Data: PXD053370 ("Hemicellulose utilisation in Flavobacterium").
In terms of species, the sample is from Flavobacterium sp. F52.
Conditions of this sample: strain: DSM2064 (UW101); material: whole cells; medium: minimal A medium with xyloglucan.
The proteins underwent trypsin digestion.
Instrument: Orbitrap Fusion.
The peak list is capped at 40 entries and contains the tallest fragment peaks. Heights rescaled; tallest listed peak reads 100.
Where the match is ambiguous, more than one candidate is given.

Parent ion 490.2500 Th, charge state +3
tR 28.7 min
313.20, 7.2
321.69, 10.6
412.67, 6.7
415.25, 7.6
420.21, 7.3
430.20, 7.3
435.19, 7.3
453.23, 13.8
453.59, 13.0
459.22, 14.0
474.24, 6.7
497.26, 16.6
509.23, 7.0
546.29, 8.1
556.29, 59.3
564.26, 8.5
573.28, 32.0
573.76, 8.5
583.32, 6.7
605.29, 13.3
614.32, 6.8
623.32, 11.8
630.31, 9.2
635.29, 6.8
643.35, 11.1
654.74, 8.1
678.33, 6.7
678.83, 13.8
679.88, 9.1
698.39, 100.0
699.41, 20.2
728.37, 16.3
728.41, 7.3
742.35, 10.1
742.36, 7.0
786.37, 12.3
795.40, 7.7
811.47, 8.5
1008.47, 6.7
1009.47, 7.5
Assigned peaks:
- 497.26: y4
- 742.35: y6
- 420.21: y11+++
- 678.33: y12++
- 614.32: b6
Sequences that fit:
* LPFAQGLNMAHNR	90%
Molecular formula: C64H101N21O17S | Theoretical neutral mass: 1467.7405 Da | Bonds covered: 5 of 12 | Neutral mass: 1467.728 Da | Residues whose order the peaks leave open: F3-G6, N8-M9, A10-R13